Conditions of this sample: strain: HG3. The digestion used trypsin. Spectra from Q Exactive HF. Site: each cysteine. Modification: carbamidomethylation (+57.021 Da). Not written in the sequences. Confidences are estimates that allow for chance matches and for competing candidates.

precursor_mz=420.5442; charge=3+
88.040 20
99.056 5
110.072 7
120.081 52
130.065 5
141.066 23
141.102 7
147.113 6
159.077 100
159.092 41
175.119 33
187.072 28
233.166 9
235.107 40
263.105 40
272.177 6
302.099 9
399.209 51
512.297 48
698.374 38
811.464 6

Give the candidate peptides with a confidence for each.
DADFLWISHR, almost certain

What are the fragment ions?
a2 159.08; imm F 120.08; y3 399.21; y4 512.30; imm W 159.09; internal DF-CO 235.11; internal DF 263.11; y5 698.37; y1 175.12; b2 187.07; a1 88.04; b3 302.10; imm H 110.07; y6 811.46

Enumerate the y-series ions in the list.
y1, y3, y4, y5 and y6.

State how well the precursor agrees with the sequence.
The theoretical value, m/z 420.5438, yields a relative error of +1.0 ppm.

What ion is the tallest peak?
The identity of the m/z 159.077 peak is a2: the first 2 residues (DA), charge 1+, minus CO.